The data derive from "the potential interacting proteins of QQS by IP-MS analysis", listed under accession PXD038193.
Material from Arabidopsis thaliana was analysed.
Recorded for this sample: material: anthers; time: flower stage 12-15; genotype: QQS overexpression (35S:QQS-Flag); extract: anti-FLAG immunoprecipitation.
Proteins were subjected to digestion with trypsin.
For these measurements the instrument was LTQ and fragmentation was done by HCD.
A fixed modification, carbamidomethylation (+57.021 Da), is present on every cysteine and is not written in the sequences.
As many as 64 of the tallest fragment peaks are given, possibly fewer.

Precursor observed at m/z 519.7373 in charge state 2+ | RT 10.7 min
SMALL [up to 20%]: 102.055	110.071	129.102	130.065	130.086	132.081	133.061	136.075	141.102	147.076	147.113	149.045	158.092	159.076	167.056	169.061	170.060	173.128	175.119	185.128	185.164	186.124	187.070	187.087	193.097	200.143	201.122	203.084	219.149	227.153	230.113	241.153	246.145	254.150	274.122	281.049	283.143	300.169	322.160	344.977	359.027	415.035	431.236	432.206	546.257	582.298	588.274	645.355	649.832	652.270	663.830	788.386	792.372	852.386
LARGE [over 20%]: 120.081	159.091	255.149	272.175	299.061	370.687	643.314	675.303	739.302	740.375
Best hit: WISSQM[+15.9949]DR - very strong
Elemental formula: C43H67N13O15S
Mass error: +0.0 ppm
Bonds covered: 4 of 7
Precursor neutral mass: 1037.460 Da
Ions assigned:
- 158.092: y1-NH3
- 159.091: imm(W)
- 175.119: y1
- 272.175: a2
- 300.169: b2
- 588.274: y5-CH4SO
- 652.270: y5
- 675.303: y6-CH4SO
- 739.302: y6
- 788.386: y7-CH4SO
- 852.386: y7